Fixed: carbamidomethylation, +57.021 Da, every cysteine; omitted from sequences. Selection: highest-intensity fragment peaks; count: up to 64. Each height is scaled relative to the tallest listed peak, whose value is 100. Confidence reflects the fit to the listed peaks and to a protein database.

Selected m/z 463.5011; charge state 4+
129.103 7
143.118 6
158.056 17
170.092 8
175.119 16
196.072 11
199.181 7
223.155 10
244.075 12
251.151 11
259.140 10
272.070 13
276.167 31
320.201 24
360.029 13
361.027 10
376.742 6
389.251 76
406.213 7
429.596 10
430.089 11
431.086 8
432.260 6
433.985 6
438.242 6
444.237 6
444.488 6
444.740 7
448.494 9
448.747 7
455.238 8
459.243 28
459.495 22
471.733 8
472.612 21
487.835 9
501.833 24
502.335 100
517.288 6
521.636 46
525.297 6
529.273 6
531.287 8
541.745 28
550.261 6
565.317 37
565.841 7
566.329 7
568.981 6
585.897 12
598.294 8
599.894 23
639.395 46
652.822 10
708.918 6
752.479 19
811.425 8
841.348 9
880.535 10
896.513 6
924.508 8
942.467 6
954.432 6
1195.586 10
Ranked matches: {"[+43.0058]-NMFERHLQIHLITR": "confident"}
Elemental formula: C81H131N27O21S | Calculated mass: 1849.9734 Da | Bond coverage: 12 of 13 | Protein match: Zinc finger protein 827 (ZNF827, Q17R98) | Protein positions: 1032-1045 | Species: Homo sapiens | Neutral mass: 1849.975 Da | Order not shown by the fragments: H6-L7
Assigned peaks: {"175.12": "y1", "276.17": "y2", "389.25": "y3", "502.34": "y4", "639.40": "y5", "320.20": "y5++", "752.48": "y6", "376.74": "y6++", "880.54": "y7", "565.84": "y9++", "429.60": "y10+++", "472.61": "y11+++", "521.64": "y12+++", "565.32": "y13+++", "158.06": "b1", "550.26": "b8++", "259.14": "y2-NH3", "432.26": "y7-NH3++", "272.07": "b2-NH3", "841.35": "b6-NH3", "954.43": "b7-NH3", "541.75": "b8-NH3++", "459.24": "precursor-NH3++++", "223.16": "int HL-CO", "251.15": "int HL", "459.50": "precursor-NH3++++ isotope"}

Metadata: Taxon: Homo sapiens. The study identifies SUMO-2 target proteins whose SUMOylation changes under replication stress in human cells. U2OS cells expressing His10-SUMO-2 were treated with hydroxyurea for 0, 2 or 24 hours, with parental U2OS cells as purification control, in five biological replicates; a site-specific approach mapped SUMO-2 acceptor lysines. Recorded for this sample: strain: U2OS; treatment: untreated; time: 0 h; extract: His10-SUMO-2 conjugate purification (denaturing). For digestion, trypsin was used. The fragments were produced by HCD.